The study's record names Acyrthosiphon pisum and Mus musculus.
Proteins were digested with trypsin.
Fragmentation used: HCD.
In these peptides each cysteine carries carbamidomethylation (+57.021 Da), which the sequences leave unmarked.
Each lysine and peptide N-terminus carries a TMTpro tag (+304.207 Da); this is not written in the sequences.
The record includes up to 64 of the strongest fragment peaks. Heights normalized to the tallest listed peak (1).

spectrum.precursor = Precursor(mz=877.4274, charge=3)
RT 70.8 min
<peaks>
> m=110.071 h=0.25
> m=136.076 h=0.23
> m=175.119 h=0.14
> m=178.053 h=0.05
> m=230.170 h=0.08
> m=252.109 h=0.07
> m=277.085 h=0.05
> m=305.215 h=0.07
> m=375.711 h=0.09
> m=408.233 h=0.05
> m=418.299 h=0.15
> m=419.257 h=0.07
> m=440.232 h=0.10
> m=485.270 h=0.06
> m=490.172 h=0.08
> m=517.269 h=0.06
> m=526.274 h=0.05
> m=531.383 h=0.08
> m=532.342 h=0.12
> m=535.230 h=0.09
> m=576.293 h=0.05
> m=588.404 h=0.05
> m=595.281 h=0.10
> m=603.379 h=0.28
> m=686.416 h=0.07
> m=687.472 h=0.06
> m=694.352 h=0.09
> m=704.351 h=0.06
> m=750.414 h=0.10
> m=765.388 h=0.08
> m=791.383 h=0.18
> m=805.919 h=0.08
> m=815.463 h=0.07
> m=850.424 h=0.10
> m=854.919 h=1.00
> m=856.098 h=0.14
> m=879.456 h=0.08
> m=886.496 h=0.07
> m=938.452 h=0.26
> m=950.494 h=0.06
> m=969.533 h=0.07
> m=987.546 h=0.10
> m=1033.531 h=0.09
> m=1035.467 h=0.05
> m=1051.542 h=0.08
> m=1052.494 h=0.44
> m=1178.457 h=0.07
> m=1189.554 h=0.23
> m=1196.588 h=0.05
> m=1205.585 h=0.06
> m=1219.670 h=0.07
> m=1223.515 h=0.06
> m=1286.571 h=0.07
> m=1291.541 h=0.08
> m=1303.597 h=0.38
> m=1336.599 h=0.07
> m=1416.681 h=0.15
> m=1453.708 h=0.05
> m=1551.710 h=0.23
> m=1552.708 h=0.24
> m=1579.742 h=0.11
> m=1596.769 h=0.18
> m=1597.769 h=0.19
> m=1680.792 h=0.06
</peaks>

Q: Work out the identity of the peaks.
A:
y(1)+	175.119
y(4)+	576.293
y(5)+	704.351
y(6)+	791.383
y(7)+	938.452
y(8)+	1052.494
y(9)+	1189.554
y(9)++	595.281
y(10)+	1303.597
y(11)+	1416.681
y(12)+	1579.742
y(13)+	1680.792
b(1)+	419.257
b(2)+	532.342
b(3)+	603.379
b(4)+	750.414
b(5)+	879.456
b(6)+	950.494
b(7)+	1051.542
y(8)-NH3+	1035.467
y(10)-NH3+	1286.571
b(4)-CH4SO+	686.416
b(5)-CH4SO+	815.463
b(6)-CH4SO+	886.496
b(7)-CH4SO+	987.546
b(7)-H2O+	1033.531
b(8)-H2O+	1196.588
p-CH4SO+++	856.098
internal-NH	252.109
internal-M(+15.99)E	277.085
immonium H	110.071
immonium Y	136.076
intact tag	305.215

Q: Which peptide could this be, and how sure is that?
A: NLAM(+15.99)EATYINHNFSQQCLR [probable]

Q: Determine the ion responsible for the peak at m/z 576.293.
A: m/z 576.293, ion y(4)+, the last 4 residues (QCLR), charge 1+.